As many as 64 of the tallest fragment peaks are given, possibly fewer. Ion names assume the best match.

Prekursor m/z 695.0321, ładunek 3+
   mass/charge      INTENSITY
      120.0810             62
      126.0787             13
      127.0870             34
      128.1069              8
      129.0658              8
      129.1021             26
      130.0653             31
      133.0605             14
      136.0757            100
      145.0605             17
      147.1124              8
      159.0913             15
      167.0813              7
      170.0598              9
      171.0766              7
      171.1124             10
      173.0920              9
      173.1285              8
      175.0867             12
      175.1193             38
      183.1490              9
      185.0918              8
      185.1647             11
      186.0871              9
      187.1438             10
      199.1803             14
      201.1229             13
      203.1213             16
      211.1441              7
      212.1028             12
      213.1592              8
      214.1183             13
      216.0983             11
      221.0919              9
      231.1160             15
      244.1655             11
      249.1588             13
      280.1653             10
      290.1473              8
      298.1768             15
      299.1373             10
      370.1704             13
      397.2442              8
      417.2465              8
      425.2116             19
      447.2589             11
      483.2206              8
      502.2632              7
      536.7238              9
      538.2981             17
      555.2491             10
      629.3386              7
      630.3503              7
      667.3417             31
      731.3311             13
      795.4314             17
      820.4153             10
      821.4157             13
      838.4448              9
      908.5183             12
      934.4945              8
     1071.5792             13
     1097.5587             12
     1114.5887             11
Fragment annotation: none made
Leading candidate: no reliable match
Observed mass: 2082.074 Da

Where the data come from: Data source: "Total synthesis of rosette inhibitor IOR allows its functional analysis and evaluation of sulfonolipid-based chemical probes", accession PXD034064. Enzymatic digestion was performed using trypsin.